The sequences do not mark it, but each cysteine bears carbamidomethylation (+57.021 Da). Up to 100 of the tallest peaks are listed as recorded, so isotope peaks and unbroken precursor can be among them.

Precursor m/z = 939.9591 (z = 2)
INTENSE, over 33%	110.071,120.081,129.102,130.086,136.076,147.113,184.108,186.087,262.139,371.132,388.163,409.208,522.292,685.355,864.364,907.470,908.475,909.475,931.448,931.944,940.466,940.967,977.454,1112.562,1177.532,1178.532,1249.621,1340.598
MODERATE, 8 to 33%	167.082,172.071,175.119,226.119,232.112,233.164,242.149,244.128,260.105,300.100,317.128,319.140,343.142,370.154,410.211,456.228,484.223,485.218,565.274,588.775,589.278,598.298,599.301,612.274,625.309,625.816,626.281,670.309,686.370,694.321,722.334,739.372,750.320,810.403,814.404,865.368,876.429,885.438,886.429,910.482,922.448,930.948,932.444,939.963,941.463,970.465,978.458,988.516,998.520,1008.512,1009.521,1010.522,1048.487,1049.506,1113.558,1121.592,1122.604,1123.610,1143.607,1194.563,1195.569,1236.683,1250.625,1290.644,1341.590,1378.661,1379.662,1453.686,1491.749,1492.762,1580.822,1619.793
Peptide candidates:
  QMGAIEHNLAEYLFDK, probability 99%
PTMs: none; Molecular formula: C84H127N21O26S; Calculated mass: 1877.8982 Da; Order not fixed by the main ion series: Q1-M2
Peak assignments: 147.113: y1+, 262.139: y2+, 409.208: y3+, 522.292: y4+, 685.355: y5+, 814.404: y6+, 885.438: y7+, 998.520: y8+, 1112.562: y9+, 1249.621: y10+, 625.309: y10++, 1378.661: y11+, 1491.749: y12+, 1619.793: y14+, 810.403: y14++, 260.105: b2+, 317.128: b3+, 388.163: b4+, 1194.563: b11+, 129.102: y1-H2O+, 130.086: y1-NH3+, 244.128: y2-H2O+, 300.100: b3-NH3+, 370.154: b4-H2O+, 484.223: b5-NH3+, 612.274: b6-H2O+, 750.320: b7-NH3+, 864.364: b8-NH3+, 977.454: b9-NH3+, 1048.487: b10-NH3+, 1177.532: b11-NH3+, 588.775: b11-H2O++, 1340.598: b12-NH3+, 670.309: b12-H2O++, 1453.686: b13-NH3+, 232.112: a2+, 930.948: prec-H2O++, 931.448: prec-NH3++, 939.963: prec++, 242.149: int(GAI), 110.071: Imm-H, 120.081: Imm-F, 136.076: Imm-Y, 410.211: y3+ isotope, 589.278: b11-H2O++ isotope, 625.816: y10++ isotope, 865.368: b8-NH3+ isotope, 931.944: prec-NH3++ isotope, 932.444: prec-NH3++ 2nd isotope, 978.458: b9-NH3+ isotope, 1113.558: y9+ isotope, 1178.532: b11-NH3+ isotope, 1195.569: b11+ isotope, 1250.625: y10+ isotope, 1341.590: b12-NH3+ isotope, 1379.662: y11+ isotope, 1492.762: y12+ isotope

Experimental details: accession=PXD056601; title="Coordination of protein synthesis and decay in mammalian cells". Sample: Mus musculus. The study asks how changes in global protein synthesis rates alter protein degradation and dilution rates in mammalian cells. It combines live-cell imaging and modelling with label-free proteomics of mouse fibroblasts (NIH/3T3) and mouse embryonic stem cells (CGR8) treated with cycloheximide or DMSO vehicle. Proteins were subjected to digestion with trypsin. Tandem mass spectra were obtained on Orbitrap Exploris 480 by means of HCD fragmentation.